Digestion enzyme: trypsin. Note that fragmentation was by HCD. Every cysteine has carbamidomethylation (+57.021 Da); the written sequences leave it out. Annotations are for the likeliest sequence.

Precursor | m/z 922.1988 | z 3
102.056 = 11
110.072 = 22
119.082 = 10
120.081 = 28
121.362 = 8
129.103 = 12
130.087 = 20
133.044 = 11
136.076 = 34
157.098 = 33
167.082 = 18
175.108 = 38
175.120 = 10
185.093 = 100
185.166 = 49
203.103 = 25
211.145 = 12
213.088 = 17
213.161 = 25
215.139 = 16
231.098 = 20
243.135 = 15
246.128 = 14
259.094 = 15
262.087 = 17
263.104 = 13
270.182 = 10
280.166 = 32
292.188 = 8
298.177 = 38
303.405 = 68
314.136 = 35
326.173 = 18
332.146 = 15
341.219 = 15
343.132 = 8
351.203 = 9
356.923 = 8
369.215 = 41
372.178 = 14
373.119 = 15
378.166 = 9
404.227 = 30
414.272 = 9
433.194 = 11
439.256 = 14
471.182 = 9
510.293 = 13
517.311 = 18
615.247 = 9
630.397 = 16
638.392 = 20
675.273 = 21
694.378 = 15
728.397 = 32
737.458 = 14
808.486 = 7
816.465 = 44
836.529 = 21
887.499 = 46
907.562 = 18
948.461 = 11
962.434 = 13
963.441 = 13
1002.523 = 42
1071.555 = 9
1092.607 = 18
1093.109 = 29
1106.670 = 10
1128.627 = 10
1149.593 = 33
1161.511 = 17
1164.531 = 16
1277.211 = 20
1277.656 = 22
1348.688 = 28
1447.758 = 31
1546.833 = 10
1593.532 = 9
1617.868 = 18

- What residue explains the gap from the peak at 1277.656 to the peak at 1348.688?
  Here the gap is 71.032, a match for alanine (A) with its residue mass of 71.037.

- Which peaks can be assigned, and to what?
  m/z 175.12: y1 +R
m/z 404.23: y3 +TQ
m/z 517.31: y4 +I
m/z 630.40: y5 +L
m/z 816.47: y7 +GE
m/z 887.50: y8 +A
m/z 1002.52: y9 +D
m/z 1149.59: y10 +F
m/z 1277.66: y11 +Q
m/z 1348.69: y12 +A
m/z 1447.76: y13 +V
m/z 1546.83: y14 +V
m/z 1617.87: y15 +A
m/z 1092.61: y20++
m/z 213.16: b2 +VL
m/z 185.17: a2
m/z 270.18: internal AVV
m/z 280.17: internal LPS-H2O
m/z 298.18: internal LPS
m/z 326.17: internal PEV
m/z 341.22: internal AVVA
m/z 369.22: internal PSIA
m/z 439.26: internal PEVL
m/z 638.39: internal PEVLKA
m/z 102.06: imm. E
m/z 120.08: imm. F
m/z 1093.11: y20++ iso1

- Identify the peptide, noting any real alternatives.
  VLPSIAPEVLKAVVAQFDAGELITQR
Reliability: firm, 99%

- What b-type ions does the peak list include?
  b2.

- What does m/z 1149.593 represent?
  Peak m/z 1149.593 -> y10: the last 10 residues (FDAGELITQR), charge 1+.

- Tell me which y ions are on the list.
  y1, y3, y4, y5, y7, y8, y9, y10, y11, y12, y13, y14, y15 and y20.